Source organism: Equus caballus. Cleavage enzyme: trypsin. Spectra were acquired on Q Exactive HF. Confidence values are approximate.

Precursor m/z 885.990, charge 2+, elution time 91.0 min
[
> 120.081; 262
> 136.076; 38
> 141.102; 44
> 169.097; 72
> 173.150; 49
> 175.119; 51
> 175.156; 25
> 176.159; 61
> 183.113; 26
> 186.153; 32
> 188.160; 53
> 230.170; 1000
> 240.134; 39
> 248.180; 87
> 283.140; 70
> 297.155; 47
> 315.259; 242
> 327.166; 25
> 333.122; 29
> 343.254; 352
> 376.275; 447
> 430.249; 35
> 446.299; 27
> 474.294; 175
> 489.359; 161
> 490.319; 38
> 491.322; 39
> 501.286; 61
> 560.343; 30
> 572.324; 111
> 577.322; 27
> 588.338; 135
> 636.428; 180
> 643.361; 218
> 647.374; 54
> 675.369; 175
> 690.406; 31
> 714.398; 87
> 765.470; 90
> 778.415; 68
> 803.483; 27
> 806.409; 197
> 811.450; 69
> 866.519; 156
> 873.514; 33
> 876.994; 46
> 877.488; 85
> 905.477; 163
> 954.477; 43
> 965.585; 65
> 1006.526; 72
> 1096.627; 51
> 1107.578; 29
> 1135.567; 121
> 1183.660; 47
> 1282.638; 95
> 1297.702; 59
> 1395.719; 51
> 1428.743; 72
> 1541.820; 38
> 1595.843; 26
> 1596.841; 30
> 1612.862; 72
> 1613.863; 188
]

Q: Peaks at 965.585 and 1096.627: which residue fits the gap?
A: The residue matching the gap of 131.042 is methionine (M), residue mass 131.040.

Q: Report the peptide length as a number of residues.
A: 11 residues.

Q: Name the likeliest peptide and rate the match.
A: (tmt)-LMNSMVTEFLK(tmt)
Certainty: 99%

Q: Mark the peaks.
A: 376.275 [y(1)+] | 489.359 [y(2)+] | 636.428 [y(3)+] | 765.470 [y(4)+] | 866.519 [y(5)+] | 965.585 [y(6)+] | 1096.627 [y(7)+] | 1183.660 [y(8)+] | 1297.702 [y(9)+] | 1428.743 [y(10)+] | 343.254 [b(1)+] | 474.294 [b(2)+] | 588.338 [b(3)+] | 675.369 [b(4)+] | 806.409 [b(5)+] | 905.477 [b(6)+] | 1006.526 [b(7)+] | 1135.567 [b(8)+] | 1282.638 [b(9)+] | 1395.719 [b(10)+] | 315.259 [a(1)+] | 446.299 [a(2)+] | 560.343 [a(3)+] | 647.374 [a(4)+] | 778.415 [a(5)+] | 1107.578 [a(8)+] | 876.994 [precursor-H2O++] | 877.488 [precursor-NH3++] | 333.122 [internal MNS] | 120.081 [F immonium] | 230.170 [intact tag]

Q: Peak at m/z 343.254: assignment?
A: m/z 343.254 is identified as b(1)+, representing the first residue (L), charge 1+.

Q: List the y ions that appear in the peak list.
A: y1, y2, y3, y4, y5, y6, y7, y8, y9 and y10.

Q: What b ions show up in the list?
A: b1, b2, b3, b4, b5, b6, b7, b8, b9 and b10.

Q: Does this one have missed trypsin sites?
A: Missed cleavages: none.